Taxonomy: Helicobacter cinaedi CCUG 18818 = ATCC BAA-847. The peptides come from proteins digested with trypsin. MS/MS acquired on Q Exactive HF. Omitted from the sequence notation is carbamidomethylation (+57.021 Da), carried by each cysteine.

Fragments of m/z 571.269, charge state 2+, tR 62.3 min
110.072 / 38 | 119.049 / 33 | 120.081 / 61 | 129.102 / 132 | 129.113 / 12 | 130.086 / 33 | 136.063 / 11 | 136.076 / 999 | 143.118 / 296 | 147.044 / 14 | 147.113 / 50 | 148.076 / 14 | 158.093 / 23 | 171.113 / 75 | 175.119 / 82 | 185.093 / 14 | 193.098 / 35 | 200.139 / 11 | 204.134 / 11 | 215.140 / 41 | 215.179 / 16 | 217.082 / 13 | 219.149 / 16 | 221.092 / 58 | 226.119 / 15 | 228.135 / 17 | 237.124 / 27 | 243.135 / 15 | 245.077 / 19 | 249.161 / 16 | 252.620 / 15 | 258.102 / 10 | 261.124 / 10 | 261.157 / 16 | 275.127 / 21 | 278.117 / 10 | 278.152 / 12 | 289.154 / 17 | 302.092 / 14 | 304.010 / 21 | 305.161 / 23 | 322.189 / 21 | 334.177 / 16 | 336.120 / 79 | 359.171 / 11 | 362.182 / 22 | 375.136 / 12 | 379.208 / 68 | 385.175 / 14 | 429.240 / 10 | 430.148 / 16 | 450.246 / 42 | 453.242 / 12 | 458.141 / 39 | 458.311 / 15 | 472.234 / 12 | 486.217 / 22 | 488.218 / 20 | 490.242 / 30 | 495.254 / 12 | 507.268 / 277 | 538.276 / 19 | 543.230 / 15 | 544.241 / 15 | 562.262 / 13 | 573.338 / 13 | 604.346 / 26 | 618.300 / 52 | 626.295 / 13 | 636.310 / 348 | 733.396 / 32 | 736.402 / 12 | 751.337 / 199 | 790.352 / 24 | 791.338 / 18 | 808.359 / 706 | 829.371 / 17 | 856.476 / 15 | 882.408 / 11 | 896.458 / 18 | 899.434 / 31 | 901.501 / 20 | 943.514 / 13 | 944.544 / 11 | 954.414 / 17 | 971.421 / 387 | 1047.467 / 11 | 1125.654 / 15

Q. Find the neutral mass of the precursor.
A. With 1.00728 as the proton mass, (m/z − 1.00728) × 2 = 1140.523 Da.

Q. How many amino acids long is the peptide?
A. 11 residues.

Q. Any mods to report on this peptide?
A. No reportable modification.

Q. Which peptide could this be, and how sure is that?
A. {"GLYGDEGAGFR": 0.99}

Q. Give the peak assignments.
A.
175.119: y1
322.189: y2
379.208: y3
450.246: y4
507.268: y5
636.310: y6
751.337: y7
808.359: y8
971.421: y9
486.217: y9 2+
171.113: b2
334.177: b3
158.093: y1-NH3
305.161: y2-NH3
362.182: y3-NH3
490.242: y5-NH3
618.300: y6-H2O
790.352: y8-H2O
791.338: y8-NH3
488.218: b5-H2O
143.118: a2
562.262: prec-H2O 2+
193.098: internal YG-CO
217.082: internal DE-CO
221.092: internal YG
245.077: internal DE
336.120: internal YGD
120.081: imm. F
129.113: imm. R
136.076: imm. Y

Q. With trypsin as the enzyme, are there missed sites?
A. Missed sites: 0.

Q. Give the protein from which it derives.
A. Lipoprotein (HCBAA847_1590, A0AAI8QHH8), residues 169 to 179; the same sequence is also encoded elsewhere (other genes: 2).

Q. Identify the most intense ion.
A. The signal at m/z 136.076 corresponds to imm. Y, namely the immonium ion of tyrosine.